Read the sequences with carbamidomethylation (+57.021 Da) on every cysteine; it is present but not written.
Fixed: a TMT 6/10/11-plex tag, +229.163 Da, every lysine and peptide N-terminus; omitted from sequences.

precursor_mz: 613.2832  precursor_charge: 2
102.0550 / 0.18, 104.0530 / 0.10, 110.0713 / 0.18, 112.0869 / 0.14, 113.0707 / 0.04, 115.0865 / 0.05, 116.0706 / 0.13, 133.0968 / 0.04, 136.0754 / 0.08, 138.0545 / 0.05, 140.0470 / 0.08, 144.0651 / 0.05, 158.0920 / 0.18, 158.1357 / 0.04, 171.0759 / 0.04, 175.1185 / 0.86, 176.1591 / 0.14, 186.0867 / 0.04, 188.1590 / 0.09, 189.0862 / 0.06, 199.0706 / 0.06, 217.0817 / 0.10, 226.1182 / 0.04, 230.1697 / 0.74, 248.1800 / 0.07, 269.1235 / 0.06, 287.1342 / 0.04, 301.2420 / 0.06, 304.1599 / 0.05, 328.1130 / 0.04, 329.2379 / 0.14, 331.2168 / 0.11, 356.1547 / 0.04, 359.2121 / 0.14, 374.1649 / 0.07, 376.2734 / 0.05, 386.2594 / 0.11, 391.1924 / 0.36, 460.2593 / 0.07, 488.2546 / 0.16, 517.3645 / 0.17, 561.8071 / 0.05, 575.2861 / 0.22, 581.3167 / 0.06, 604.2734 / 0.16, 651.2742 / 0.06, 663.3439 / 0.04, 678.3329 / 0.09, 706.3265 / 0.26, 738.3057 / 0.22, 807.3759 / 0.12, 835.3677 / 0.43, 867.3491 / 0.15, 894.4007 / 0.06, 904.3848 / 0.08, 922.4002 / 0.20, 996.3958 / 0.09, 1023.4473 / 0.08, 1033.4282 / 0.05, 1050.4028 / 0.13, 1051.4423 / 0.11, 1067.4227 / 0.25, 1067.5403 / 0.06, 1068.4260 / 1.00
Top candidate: EESMESER - 99%
Modifications: only the fixed ones; Elemental formula: C45[13C]4H81N12[15N]O21S; Monoisotopic mass: 1224.5495 Da; Intensity explained: 62%; Backbone bonds with an ion: 7 of 7; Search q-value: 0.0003; Protein match: Beta-centractin (NEMVEDRAFT_v1g159077, A7RID7); Protein's organism: Nematostella vectensis; Precursor neutral mass: 1224.552 Da; Order taken from the database: none
Identified fragments:
102.0550 / 0.18 (immonium E), 104.0530 / 0.10 (immonium M), 110.0713 / 0.18 (?), 112.0869 / 0.14 (immonium R-NH3), 113.0707 / 0.04 (?), 115.0865 / 0.05 (?), 116.0706 / 0.13 (?), 133.0968 / 0.04 (?), 136.0754 / 0.08 (?), 138.0545 / 0.05 (?), 140.0470 / 0.08 (?), 144.0651 / 0.05 (?), 158.0920 / 0.18 (y1-NH3), 158.1357 / 0.04 (?), 171.0759 / 0.04 (?), 175.1185 / 0.86 (y1), 176.1591 / 0.14 (?), 186.0867 / 0.04 (?), 188.1590 / 0.09 (?), 189.0862 / 0.06 (internal ES-CO), 199.0706 / 0.06 (internal ES-H2O), 217.0817 / 0.10 (internal ES), 226.1182 / 0.04 (?), 230.1697 / 0.74 (intact tag), 248.1800 / 0.07 (?), 269.1235 / 0.06 (?), 287.1342 / 0.04 (y2-NH3), 301.2420 / 0.06 (?), 304.1599 / 0.05 (y2), 328.1130 / 0.04 (?), 329.2379 / 0.14 (?), 331.2168 / 0.11 (a1), 356.1547 / 0.04 (?), 359.2121 / 0.14 (b1), 374.1649 / 0.07 (y3-NH3), 376.2734 / 0.05 (?), 386.2594 / 0.11 (?), 391.1924 / 0.36 (y3), 460.2593 / 0.07 (a2), 488.2546 / 0.16 (b2), 517.3645 / 0.17 (?), 561.8071 / 0.05 (?), 575.2861 / 0.22 (b3), 581.3167 / 0.06 (?), 604.2734 / 0.16 (precursor-H2O++), 651.2742 / 0.06 (y5), 663.3439 / 0.04 (?), 678.3329 / 0.09 (a4), 706.3265 / 0.26 (b4), 738.3057 / 0.22 (y6), 807.3759 / 0.12 (a5), 835.3677 / 0.43 (b5), 867.3491 / 0.15 (y7), 894.4007 / 0.06 (a6), 904.3848 / 0.08 (b6-H2O), 922.4002 / 0.20 (b6), 996.3958 / 0.09 (?), 1023.4473 / 0.08 (a7), 1033.4282 / 0.05 (b7-H2O), 1050.4028 / 0.13 (?), 1051.4423 / 0.11 (b7), 1067.4227 / 0.25 (?), 1067.5403 / 0.06 (?), 1068.4260 / 1.00 (?)

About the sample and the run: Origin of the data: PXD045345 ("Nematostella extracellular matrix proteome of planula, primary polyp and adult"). Taxonomy: Nematostella vectensis. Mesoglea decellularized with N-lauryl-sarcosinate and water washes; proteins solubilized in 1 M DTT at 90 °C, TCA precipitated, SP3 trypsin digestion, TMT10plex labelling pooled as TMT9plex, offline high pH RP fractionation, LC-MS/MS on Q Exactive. Proteins were cut into peptides with trypsin. For these measurements the instrument was Q Exactive.